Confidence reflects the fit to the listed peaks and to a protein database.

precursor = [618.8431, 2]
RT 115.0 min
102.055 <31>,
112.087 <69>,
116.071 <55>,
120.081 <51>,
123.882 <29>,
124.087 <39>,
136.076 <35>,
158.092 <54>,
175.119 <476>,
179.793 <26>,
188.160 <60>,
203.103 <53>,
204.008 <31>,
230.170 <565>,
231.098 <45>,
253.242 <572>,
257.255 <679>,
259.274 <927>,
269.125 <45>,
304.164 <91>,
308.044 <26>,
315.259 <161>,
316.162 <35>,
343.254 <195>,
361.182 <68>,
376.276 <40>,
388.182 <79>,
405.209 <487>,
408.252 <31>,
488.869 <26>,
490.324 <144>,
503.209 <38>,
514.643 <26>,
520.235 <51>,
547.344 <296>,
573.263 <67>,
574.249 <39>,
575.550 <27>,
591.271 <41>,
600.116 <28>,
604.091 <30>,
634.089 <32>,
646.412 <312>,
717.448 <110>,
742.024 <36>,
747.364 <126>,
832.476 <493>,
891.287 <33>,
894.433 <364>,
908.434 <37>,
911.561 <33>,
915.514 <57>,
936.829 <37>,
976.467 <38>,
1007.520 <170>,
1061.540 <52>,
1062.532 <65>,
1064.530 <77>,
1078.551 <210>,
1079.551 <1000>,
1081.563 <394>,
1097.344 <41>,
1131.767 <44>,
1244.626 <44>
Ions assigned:
102.055	E immonium
112.087	R-NH3 immonium
120.081	F immonium
158.092	y1-NH3
175.119	y1
230.170	whole tag
304.164	y2
315.259	a1
343.254	b1
388.182	y3-NH3
405.209	y3
490.324	b2
503.209	y4-NH3
520.235	y4
547.344	b3
573.263	y5-H2O
574.249	y5-NH3
591.271	y5
646.412	b4
717.448	b5
747.364	y7
832.476	b6
894.433	y8
915.514	b7-H2O
Best candidate: [TMT6plex]-LFGVADTER
Est. probability: 0.99
Modified residues: a TMT 6/10/11-plex tag on the N-terminus
Calculated monoisotopic mass: 1235.6713 Da
Mass error: +0.3 ppm
Matched intensity: 45%
Backbone bonds with an ion: 8 of 8
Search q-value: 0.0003
Precursor neutral mass: 1235.672 Da
Order not shown by the fragments: none

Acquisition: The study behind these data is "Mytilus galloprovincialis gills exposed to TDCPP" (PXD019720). The specimen is from Mytilus galloprovincialis. Sample conditions: run type: fraction series; material: gills; mixed conditions: control, solvent control (acetone) and TDCPP 10 µg/L at 7 and 28 days; extract: high pH reversed-phase peptide fraction; fraction: fraction 4. Enzyme: trypsin. MS/MS acquired on LTQ Orbitrap Elite.